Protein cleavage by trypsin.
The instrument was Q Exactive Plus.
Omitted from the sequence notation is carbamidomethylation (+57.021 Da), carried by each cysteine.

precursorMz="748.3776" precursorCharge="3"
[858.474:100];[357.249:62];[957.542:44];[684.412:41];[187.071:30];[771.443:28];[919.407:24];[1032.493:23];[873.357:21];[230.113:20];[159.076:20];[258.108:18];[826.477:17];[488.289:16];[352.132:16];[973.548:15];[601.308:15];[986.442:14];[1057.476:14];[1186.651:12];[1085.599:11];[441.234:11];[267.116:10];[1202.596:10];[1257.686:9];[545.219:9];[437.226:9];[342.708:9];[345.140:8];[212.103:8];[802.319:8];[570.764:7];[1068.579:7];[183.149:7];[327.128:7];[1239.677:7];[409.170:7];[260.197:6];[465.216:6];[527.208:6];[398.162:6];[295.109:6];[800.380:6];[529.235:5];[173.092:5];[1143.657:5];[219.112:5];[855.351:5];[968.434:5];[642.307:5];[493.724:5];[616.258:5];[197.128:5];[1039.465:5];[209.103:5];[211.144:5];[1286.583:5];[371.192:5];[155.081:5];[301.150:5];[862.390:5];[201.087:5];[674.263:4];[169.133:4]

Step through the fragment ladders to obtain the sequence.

The precursor ion at m/z 748.3776 carries charge 3+, so its neutral mass is 2242.111 Da.

The y series goes from the C-terminus, and its starting value is water plus a proton (19.018):
y2 260.197: +241.179 = maybe K + L/I; order not shown
y3 357.249: +97.052 = P
y4 488.289: +131.040 = M
y6 684.412: +196.123 = maybe P + V; order not shown
y7 771.443: +87.031 = S
y8 858.474: +87.031 = S
y9 957.542: +99.068 = V
y10 1085.599: +128.057 = Q
y11 1186.651: +101.052 = T
y12 1257.686: +71.035 = A
From the final y ion to the whole peptide (MH+): 985.43 = a gap of unknown composition

Reading the b ions from the N-terminus, with a proton (1.007) as the start:
b ion 187.071: +186.064 = maybe W, or A + D, or E + G; order not shown
b ion 258.108: +71.037 = A
b ion 345.140: +87.032 = S
b ion 545.219: +200.079 = maybe A + E; order not shown
b ion 674.263: +129.044 = E
b ion 802.319: +128.056 = Q
b ion 873.357: +71.038 = A
b ion 986.442: +113.085 = L/I
b ion 1057.476: +71.034 = A
b ion 1286.583: +229.107 = maybe Q + T; order not shown

The steps fix [186.064 Da]AS[200.079 Da]EQALATQVSS[196.123 Da]MP[241.179 Da], where a mass stands for residues that they leave open. Each L may be isoleucine.

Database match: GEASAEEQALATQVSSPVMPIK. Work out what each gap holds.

Gap 186.064 -> GE (186.064)
Gap 200.079 -> AE (200.080)
Gap 196.123 -> PV (196.121)
Gap 241.179 -> IK (241.179)
Calculated mass 2242.115 Da; observed 2242.111 Da.

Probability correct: 99%
Ions assigned: 155.081 AT-H2O internal, 159.076 a2, 169.133 PV-CO internal, 173.092 AT internal, 183.149 PI-CO internal, 187.071 b2, 197.128 PV internal, 201.087 EA internal, 211.144 PI internal, 230.113 a3, 258.108 b3, 260.197 y2, 301.150 ATQ internal, 327.128 b4-H2O, 342.708 y6 2+, 345.140 b4, 357.249 y3, 371.192 VSSP internal, 488.289 y4, 527.208 b6-H2O, 545.219 b6, 674.263 b7, 684.412 y6, 771.443 y7, 802.319 b8, 855.351 b9-H2O, 858.474 y8, 873.357 b9, 957.542 y9, 968.434 b10-H2O, 986.442 b10, 1039.465 b11-H2O, 1057.476 b11, 1068.579 y10-NH3, 1085.599 y10, 1186.651 y11, 1239.677 y12-H2O, 1257.686 y12, 1286.583 b13